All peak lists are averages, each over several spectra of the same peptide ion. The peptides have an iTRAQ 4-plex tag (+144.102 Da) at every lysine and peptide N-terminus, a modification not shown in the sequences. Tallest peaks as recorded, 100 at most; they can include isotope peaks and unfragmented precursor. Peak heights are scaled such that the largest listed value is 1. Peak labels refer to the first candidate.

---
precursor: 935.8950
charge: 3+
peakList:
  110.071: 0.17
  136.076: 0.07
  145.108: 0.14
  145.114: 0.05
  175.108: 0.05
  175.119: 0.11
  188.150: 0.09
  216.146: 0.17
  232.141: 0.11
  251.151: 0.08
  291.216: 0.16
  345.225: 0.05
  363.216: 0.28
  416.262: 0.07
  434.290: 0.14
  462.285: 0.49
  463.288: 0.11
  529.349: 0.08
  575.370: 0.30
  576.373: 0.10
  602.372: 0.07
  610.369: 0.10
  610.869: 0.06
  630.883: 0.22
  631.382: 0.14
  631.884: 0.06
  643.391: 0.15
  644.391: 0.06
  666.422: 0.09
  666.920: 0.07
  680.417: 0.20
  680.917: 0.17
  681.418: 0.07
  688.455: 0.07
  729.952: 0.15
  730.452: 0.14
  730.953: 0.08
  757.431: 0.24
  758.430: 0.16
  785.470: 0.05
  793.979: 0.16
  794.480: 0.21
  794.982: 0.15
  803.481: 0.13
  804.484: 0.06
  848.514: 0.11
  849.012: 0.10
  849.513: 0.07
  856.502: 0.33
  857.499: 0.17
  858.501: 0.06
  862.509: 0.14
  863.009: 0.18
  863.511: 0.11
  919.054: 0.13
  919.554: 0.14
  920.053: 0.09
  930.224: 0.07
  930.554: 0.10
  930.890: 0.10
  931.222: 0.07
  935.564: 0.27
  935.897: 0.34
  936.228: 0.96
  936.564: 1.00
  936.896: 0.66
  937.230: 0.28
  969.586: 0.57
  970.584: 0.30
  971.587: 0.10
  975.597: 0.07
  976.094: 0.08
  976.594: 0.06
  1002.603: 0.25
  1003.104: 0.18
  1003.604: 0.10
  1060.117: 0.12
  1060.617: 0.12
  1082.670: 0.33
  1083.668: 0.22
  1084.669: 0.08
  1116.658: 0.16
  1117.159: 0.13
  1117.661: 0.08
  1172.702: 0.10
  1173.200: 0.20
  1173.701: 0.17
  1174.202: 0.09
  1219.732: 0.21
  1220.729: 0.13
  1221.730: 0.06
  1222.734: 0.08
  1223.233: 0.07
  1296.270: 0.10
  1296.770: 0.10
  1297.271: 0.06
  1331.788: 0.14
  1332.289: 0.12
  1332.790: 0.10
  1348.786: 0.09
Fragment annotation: precursor³⁺ iso2 936.564 | precursor³⁺ iso1 936.228 | precursor³⁺ iso3 936.896 | y9 969.586 | b3 462.285 | precursor³⁺ 935.897 | y8 856.502 | y10 1082.670 | y9 iso1 970.584 | b4 575.370 | b2 363.216 | y7 757.431 | y10 iso1 1083.668 | b9²⁺ 630.883 | y11 1219.732 | b12²⁺ iso1 794.480 | b10²⁺ 680.417 | y20²⁺ iso1 1173.200 | b13²⁺ iso1 863.009 | y20²⁺ iso2 1173.701 | y8 iso1 857.499 | H immonium 110.071 | b1 216.146 | b10²⁺ iso1 680.917 | b12²⁺ 793.979 | y7 iso1 758.430 | y6 643.391 | b12²⁺ iso2 794.982 | b11²⁺ 729.952 | b11²⁺ iso1 730.452 | intact tag 145.108 | b13²⁺ 862.509 | b9²⁺ iso1 631.382 | a3 434.290 | b14²⁺ iso1 919.554 | b6 803.481 | y11 iso1 1220.729 | b14²⁺ 919.054 | y1 175.119 | b3 iso1 463.288 | y2 232.141 | b13²⁺ iso2 863.511 | y20²⁺ 1172.702 | y9 iso2 971.587 | precursor-NH3³⁺ iso1 930.554 | precursor-NH3³⁺ iso2 930.890 | y11²⁺ 610.369 | b4 iso1 576.373 | b14²⁺ iso2 920.053 | y20²⁺ iso3 1174.202 | a1 188.150 | y5 529.349 | internal HL 251.151 | y11 iso3 1222.734 | b11²⁺ iso2 730.953 | b15²⁺ iso1 976.094 | y10 iso2 1084.669 | y4 416.262 | precursor-NH3³⁺ 930.224 | b10²⁺ iso2 681.418 | b15²⁺ 975.597 | b5 688.455 | precursor-NH3³⁺ iso3 931.222 | b8²⁺ 602.372 | y8 iso2 858.501 | b6 iso1 804.484 | y11²⁺ iso1 610.869 | b9²⁺ iso2 631.884 | y6 iso1 644.391 | y11 iso2 1221.730 | b15²⁺ iso2 976.594 | y3 345.225 | b6-H2O 785.470
Interpretation: AFVLIDKQGVVQHLLVNNLAIGR (confidence 0.99)
Elemental formula: C123[13C]6H217N35[15N]2O32 | Calculated monoisotopic mass: 2804.6632 Da | Intensity explained: 80% | Bonds covered: 21 of 22 | Order not shown by the fragments: K7-Q8

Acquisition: The material is from Plasmodium falciparum. Note that fragmentation was by HCD.